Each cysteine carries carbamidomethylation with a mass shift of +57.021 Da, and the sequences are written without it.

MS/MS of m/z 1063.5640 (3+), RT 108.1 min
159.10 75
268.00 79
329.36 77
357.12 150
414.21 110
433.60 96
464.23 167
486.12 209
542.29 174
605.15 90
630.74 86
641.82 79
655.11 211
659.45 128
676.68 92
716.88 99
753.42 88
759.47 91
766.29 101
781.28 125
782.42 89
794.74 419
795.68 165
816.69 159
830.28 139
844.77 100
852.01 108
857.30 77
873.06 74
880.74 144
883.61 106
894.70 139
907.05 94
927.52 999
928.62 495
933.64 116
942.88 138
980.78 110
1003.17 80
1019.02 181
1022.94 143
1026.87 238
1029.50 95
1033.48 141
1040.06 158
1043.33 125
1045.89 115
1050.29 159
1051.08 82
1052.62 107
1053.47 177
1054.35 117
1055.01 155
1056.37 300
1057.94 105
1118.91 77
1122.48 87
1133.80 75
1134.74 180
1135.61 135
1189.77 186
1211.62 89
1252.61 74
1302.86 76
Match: [+43.0058]-LAWQLGGEHVPAEVGAEVLYVPASAAELIR (40%)
Labelled peaks: y7 at 759.47, y9 at 927.52, y11 at 1189.77, b3 at 414.21, b4 at 542.29, b10 at 1134.74, b15^2 at 794.74, b17^2 at 894.70, b14^2 or y14^2 at 766.29, p-H2O^3 at 1057.94, immonium W at 159.10, y9 iso1 at 928.62, b10 iso1 at 1135.61

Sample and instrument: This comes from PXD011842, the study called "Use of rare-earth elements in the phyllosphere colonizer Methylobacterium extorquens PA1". The material is from Methylorubrum extorquens PA1. Experimental condition: strain: PA1; material: bacterial cells. Protein cleavage by trypsin. For these measurements the instrument was Orbitrap Fusion and fragmentation was done by HCD. Low-resolution MS/MS; allow 0.5 m/z on fragment masses.